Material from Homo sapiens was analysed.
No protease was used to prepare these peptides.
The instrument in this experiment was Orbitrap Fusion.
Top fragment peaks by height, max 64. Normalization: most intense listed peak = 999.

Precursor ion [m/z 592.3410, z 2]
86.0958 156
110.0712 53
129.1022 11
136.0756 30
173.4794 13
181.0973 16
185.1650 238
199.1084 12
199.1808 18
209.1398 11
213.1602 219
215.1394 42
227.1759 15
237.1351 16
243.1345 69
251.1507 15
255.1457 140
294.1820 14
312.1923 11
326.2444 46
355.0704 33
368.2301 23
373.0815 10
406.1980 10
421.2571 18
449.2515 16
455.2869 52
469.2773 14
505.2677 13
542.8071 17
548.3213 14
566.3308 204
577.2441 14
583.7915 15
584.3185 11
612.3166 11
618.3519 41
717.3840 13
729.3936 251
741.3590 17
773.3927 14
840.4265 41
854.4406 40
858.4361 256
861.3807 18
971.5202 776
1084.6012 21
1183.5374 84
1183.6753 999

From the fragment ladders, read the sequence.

In neutral form, the 2+ precursor at m/z 592.3410 has a mass of 1182.667 Da.

The y series goes from the C-terminus, and its starting value is water plus a proton (19.018):
y2 255.1457: +236.1279 = a gap that may be H + V (this step gives no order)
y3 368.2301: +113.0844 = L/I
y4 469.2773: +101.0472 = T
y5 566.3308: +97.0535 = P
y6 729.3936: +163.0628 = Y
y7 858.4361: +129.0425 = E
y8 971.5202: +113.0841 = L/I
y9 1084.6012: +113.0810 = L/I
From: last y ion; to: whole peptide (MH+); difference: 99.07 = V

b ladder, read from the N-terminal end, beginning with a proton (1.007):
b2 213.1602: +212.1529 = a gap that may be L/I + V (this step gives no order)
b3 326.2444: +113.0842 = L/I
b4 455.2869: +129.0425 = E
b5 618.3519: +163.0650 = Y

That gives VLLEYPTL[236.1279]; these steps do not settle the rest. Any L could be I.

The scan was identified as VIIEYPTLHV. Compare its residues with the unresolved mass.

- HV: calculated 236.127, observed 236.1279
Its calculated mass is 1182.665 Da, and the precursor gives 1182.667.

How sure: 0.99
Assigned peaks: 86.0958 -> immonium L/I, 110.0712 -> immonium H, 136.0756 -> immonium Y, 181.0973 -> internal PT-H2O, 185.1650 -> a2, 199.1084 -> internal PT, 199.1808 -> internal II-CO, 213.1602 -> b2, 215.1394 -> internal TL, 227.1759 -> internal II, 237.1351 -> y2-H2O, 243.1345 -> internal IE, 251.1507 -> internal LH, 255.1457 -> y2, 294.1820 -> internal PTL-H2O, 312.1923 -> internal PTL, 326.2444 -> b3, 368.2301 -> y3, 406.1980 -> internal IEY, 449.2515 -> internal PTLH, 455.2869 -> b4, 469.2773 -> y4, 542.8071 -> y9++, 548.3213 -> y5-H2O, 566.3308 -> y5, 618.3519 -> b5, 729.3936 -> y6, 840.4265 -> y7-H2O, 858.4361 -> y7, 971.5202 -> y8, 1084.6012 -> y9, 1183.6753 -> prec